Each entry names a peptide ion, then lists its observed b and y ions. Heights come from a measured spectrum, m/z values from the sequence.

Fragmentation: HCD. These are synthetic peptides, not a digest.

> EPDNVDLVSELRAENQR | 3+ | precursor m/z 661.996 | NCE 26
pic 387.204 / 1 [y6^2+], pic 443.746 / 4 [y7^2+], pic 508.268 / 3 [y8^2+], pic 551.784 / 28 [y9^2+], pic 601.318 / 23 [y10^2+], pic 657.860 / 24 [y11^2+], pic 715.373 / 100 [y12^2+], pic 764.908 / 21 [y13^2+], pic 821.929 / 5 [y14^2+], pic 879.442 / 7 [y15^2+]

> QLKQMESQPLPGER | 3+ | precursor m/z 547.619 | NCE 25
pic 175.119 / 2 [y1], pic 229.622 / 7 [y4^2+], pic 242.150 / 2 [b2], pic 334.690 / 21 [y6^2+], pic 361.183 / 2 [y3], pic 379.697 / 3 [b6^2+], pic 423.213 / 6 [b7^2+], pic 458.236 / 65 [y4], pic 487.242 / 9 [b8^2+], pic 535.769 / 5 [b9^2+],
pic 571.320 / 5 [y5], pic 592.311 / 2 [b10^2+], pic 629.344 / 1 [b5], pic 668.373 / 100 [y6], pic 758.387 / 4 [b6], pic 796.431 / 2 [y7], pic 845.419 / 4 [b7], pic 883.463 / 3 [y8], pic 973.477 / 7 [b8]

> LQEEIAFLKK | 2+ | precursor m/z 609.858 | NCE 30
pic 147.113 / 69 [y1], pic 242.150 / 57 [b2], pic 275.208 / 22 [y2], pic 388.292 / 12 [y3], pic 535.360 / 15 [y4], pic 553.316 / 22 [y9^2+], pic 606.397 / 25 [y5], pic 719.481 / 15 [y6], pic 848.524 / 23 [y7], pic 977.567 / 100 [y8],
pic 1105.625 / 12 [y9]

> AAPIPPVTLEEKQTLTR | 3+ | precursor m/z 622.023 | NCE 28
pic 143.081 / 2 [b2], pic 240.134 / 4 [b3], pic 353.218 / 1 [b4], pic 438.251 / 1 [y7^2+], pic 707.899 / 7 [y12^2+], pic 756.425 / 100 [y13^2+], pic 812.967 / 2 [y14^2+], pic 861.493 / 4 [y15^2+]

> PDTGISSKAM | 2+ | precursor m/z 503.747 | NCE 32
pic 150.058 / 33 [y1], pic 213.087 / 100 [b2], pic 221.095 / 28 [y2], pic 314.135 / 28 [b3], pic 349.190 / 27 [y3], pic 371.156 / 29 [b4], pic 429.222 / 13 [b9^2+], pic 436.222 / 21 [y4], pic 484.240 / 17 [b5], pic 523.254 / 49 [y5],
pic 571.272 / 9 [b6], pic 636.339 / 10 [y6], pic 658.304 / 6 [b7], pic 693.360 / 23 [y7], pic 786.399 / 12 [b8], pic 794.408 / 39 [y8], pic 857.436 / 4 [b9], pic 909.435 / 41 [y9]

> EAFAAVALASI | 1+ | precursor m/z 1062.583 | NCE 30
pic 201.087 / 13 [b2], pic 348.155 / 21 [b3], pic 419.193 / 34 [b4], pic 490.230 / 100 [b5], pic 589.298 / 62 [b6], pic 660.335 / 82 [b7], pic 773.419 / 26 [b8]

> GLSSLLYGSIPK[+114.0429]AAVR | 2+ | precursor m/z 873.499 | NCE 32
pic 171.113 / 5 [b2], pic 175.119 / 8 [y1], pic 258.145 / 9 [b3], pic 345.177 / 8 [b4], pic 345.224 / 7 [y3], pic 458.261 / 13 [b5], pic 755.452 / 70 [y6], pic 868.536 / 12 [y7], pic 955.568 / 20 [y8], pic 1012.590 / 96 [y9],
pic 1175.653 / 100 [y10], pic 1288.737 / 47 [y11], pic 1401.774 / 5 [b13]

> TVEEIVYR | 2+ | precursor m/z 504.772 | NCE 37
pic 175.119 / 56 [y1], pic 201.123 / 37 [b2], pic 338.182 / 23 [y2], pic 437.251 / 14 [y3], pic 550.335 / 19 [y4], pic 679.377 / 19 [y5], pic 808.420 / 100 [y6], pic 907.488 / 2 [y7]

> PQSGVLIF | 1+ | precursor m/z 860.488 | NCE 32
pic 226.119 / 100 [b2], pic 279.170 / 4 [y2], pic 313.151 / 47 [b3], pic 370.172 / 56 [b4], pic 469.241 / 96 [b5], pic 582.325 / 91 [b6], pic 695.409 / 22 [b7]

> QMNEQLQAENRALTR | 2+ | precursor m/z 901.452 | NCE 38
pic 175.119 / 100 [y1], pic 260.106 / 29 [b2], pic 276.167 / 21 [y2], pic 374.149 / 23 [b3], pic 389.251 / 12 [y3], pic 460.288 / 34 [y4], pic 503.192 / 20 [b4], pic 586.331 / 11 [y10^2+], pic 650.360 / 31 [y11^2+], pic 714.881 / 11 [y12^2+],
pic 730.432 / 11 [y6], pic 771.903 / 12 [y13^2+], pic 837.423 / 9 [y14^2+]

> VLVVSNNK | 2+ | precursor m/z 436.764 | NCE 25
pic 147.113 / 2 [y1], pic 213.160 / 56 [b2], pic 261.156 / 2 [y2], pic 312.228 / 11 [b3], pic 330.687 / 5 [y6^2+], pic 375.199 / 3 [y3], pic 387.229 / 1 [y7^2+], pic 462.231 / 24 [y4], pic 561.299 / 43 [y5], pic 660.367 / 100 [y6],
pic 773.452 / 13 [y7]

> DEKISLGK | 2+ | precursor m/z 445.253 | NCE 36
pic 147.113 / 35 [y1], pic 204.134 / 100 [y2], pic 245.077 / 12 [b2], pic 317.218 / 33 [y3], pic 323.218 / 10 [y6^2+], pic 373.172 / 6 [b3], pic 387.740 / 2 [y7^2+], pic 404.250 / 81 [y4], pic 486.256 / 13 [b4], pic 517.334 / 72 [y5],
pic 573.288 / 9 [b5], pic 645.429 / 39 [y6], pic 686.372 / 1 [b6], pic 774.472 / 4 [y7]